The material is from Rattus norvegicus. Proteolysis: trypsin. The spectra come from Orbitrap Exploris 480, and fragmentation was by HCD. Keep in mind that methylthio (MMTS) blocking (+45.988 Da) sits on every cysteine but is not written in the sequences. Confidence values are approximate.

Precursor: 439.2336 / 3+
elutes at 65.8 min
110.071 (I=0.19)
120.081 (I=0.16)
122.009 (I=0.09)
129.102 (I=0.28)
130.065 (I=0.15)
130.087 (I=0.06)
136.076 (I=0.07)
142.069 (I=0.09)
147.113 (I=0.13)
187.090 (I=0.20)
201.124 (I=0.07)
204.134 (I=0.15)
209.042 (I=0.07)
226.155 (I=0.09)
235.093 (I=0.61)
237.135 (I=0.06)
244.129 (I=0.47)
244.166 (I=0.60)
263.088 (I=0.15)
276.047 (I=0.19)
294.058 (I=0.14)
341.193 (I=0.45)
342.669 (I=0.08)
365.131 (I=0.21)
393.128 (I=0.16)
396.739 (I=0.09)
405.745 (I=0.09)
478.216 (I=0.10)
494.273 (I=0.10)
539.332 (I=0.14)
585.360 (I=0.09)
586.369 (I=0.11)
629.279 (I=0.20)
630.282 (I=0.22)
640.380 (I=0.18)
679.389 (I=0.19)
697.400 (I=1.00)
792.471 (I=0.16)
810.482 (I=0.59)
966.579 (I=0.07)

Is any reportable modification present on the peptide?
Nope.

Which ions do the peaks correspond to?
y7 = 697.40 | a2 = 235.09 | y8 = 810.48 | internal SGV = 244.13 | y3 = 341.19 | y1-18 = 129.10 | y7-18 = 679.39 | immonium H = 110.07 | internal CSG-18 = 276.05 | y6 = 640.38 | internal CSGV = 393.13 | y8-18 = 792.47 | y2 = 204.13 | b2 = 263.09 | y5 = 539.33 | internal CSG = 294.06 | y1 = 147.11 | y8^2+ = 405.75 | y8-18^2+ = 396.74 | internal TV = 201.12 | y10 = 966.58 | y1-17 = 130.09 | internal VH = 237.14

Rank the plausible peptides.
LCSGVLGTVVHGK [confident, 99%]

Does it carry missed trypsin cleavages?
Zero missed sites.

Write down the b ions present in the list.
b2.

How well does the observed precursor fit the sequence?
The calculated value is m/z 439.2335, and the resulting error is +0.1 ppm.

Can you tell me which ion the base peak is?
mz=697.400; ion=y7; description=the last 7 residues (GTVVHGK), charge 1+